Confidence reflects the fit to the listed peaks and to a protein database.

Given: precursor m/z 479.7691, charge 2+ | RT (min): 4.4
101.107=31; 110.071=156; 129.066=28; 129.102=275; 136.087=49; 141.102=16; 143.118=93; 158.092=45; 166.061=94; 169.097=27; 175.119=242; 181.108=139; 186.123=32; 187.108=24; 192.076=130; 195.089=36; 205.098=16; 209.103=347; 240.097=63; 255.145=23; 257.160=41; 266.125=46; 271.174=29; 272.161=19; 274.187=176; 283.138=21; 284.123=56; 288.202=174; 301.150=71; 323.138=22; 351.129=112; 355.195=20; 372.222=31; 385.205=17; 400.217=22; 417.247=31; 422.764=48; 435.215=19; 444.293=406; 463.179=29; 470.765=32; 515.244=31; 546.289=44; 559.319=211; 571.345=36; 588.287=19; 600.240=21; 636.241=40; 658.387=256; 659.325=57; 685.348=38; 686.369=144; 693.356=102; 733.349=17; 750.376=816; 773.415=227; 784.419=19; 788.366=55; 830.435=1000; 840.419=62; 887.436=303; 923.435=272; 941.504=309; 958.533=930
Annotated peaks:
- 175.119: y1
- 274.187: y2
- 444.293: y4
- 559.319: y5
- 658.387: y6
- 773.415: y7
- 830.435: y8
- 186.123: b2
- 301.150: b3
- 400.217: b4
- 515.244: b5
- 685.348: b7
- 784.419: b8
- 158.092: y1-NH3
- 257.160: y2-NH3
- 169.097: b2-NH3
- 283.138: b3-H2O
- 284.123: b3-NH3
- 101.107: a1
- 372.222: a4
- 470.765: parent-H2O(2+)
- 958.533: parent
- 385.205: internal VDGL
Leading candidate: KGDVDGLVR
Assignment confidence: 99%
Other candidates: none in contention
PTMs: none; Calculated mass: 957.5243 Da; Matched intensity: 48%
Further peaks fit a co-eluting peptide: AHGFEEIR (2+, m/z 479.74): b2 209.103, b3 266.125, y2 288.202, y3 417.247, y4 546.289, y5 693.356, y6 750.376, y7 887.436

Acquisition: Cell line proteomes, likely fractionated for deep coverage and in part stable isotope labelled; LC-MS/MS on Orbitrap Fusion Lumos; reprocessed with MaxQuant. For digestion, trypsin was used. Instrument | Orbitrap Fusion Lumos.